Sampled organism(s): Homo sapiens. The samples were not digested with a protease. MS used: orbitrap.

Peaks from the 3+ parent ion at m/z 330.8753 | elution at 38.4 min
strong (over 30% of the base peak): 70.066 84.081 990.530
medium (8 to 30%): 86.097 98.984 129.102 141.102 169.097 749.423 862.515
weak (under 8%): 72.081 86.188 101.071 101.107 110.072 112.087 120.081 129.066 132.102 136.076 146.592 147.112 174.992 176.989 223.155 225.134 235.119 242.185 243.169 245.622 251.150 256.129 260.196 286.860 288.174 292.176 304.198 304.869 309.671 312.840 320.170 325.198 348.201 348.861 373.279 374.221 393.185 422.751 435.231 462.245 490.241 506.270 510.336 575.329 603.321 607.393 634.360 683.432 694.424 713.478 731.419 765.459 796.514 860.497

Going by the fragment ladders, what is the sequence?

From precursor m/z 330.8753 and charge 3+, the neutral mass comes to 989.604 Da.

The y series is read from the C-terminus and starts from water plus a proton (19.018):
y1 132.102: +113.084 = L/I
y2 260.196: +128.094 = K
y3 373.279: +113.083 = L/I
y4 510.336: +137.057 = H
y5 607.393: +97.057 = P
y6 694.424: +87.031 = S
y7 765.459: +71.035 = A
y8 862.515: +97.056 = P
What is left from the last y ion to MH+: 128.10 = K

Peptide: KPASPHIKI | calculated mass: 989.602 Da. Note that the steps do not separate L from I.

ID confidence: 99%
Annotation: [(70.066, "immonium P"), (84.081, "immonium K-NH3"), (86.097, "immonium L/I"), (101.107, "a1"), (110.072, "immonium H"), (132.102, "y1"), (242.185, "y2-H2O"), (243.169, "y2-NH3"), (256.129, "internal-PAS"), (260.196, "y2"), (288.174, "y8^3+"), (304.198, "y5^2+"), (309.671, "b6^2+"), (325.198, "prec-NH3^3+"), (348.201, "internal-PHI"), (373.279, "y3"), (393.185, "internal-ASPH"), (422.751, "y8-H2O^2+"), (435.231, "internal-SPHI"), (490.241, "internal-PASPH"), (510.336, "y4"), (603.321, "internal-PASPHI"), (607.393, "y5"), (694.424, "y6"), (731.419, "b7"), (765.459, "y7"), (862.515, "y8")]